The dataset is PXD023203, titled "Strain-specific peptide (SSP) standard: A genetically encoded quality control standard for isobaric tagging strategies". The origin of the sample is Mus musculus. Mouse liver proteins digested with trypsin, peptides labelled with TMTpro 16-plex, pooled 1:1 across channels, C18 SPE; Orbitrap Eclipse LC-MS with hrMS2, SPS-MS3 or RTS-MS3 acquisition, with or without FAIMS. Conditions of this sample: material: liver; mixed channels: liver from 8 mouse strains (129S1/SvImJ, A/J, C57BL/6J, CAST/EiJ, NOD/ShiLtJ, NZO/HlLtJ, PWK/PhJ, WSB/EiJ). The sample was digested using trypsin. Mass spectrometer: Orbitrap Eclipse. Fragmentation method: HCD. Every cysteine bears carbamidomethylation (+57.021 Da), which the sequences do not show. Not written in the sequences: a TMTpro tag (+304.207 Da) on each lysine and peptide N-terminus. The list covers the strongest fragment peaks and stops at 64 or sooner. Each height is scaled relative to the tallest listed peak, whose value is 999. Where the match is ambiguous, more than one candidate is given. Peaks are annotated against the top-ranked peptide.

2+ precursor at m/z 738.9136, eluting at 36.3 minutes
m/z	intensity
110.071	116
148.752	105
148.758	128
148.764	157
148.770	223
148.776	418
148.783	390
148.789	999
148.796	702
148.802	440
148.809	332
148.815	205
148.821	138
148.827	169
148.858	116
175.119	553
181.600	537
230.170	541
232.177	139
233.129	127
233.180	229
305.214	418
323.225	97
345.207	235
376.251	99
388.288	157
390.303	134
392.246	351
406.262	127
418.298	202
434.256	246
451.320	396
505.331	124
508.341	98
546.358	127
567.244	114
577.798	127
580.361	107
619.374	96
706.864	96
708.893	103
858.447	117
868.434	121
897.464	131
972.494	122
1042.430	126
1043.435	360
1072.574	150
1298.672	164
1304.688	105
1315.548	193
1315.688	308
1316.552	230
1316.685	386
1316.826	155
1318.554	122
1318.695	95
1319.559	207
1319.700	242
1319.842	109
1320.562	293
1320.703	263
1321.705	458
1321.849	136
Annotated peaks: 451.320 -> y1 | 580.361 -> y2 | 858.447 -> y4 | 972.494 -> y5 | 392.246 -> b1 | 505.331 -> b2 | 619.374 -> b3 | 897.464 -> b5 | 305.214 -> intact tag
Proposed peptide: SINYDEK (prob. 0.90)
Elemental formula: C53[13C]14H107N11[15N]4O21 | Explained intensity: 13% | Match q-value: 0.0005 | Protein match: E3 ubiquitin-protein ligase UBR4 (Ubr4, A2AN08) | Taxon: Mus musculus | Observed mass: 1475.813 Da | Stretches of unproven order: Y4-D5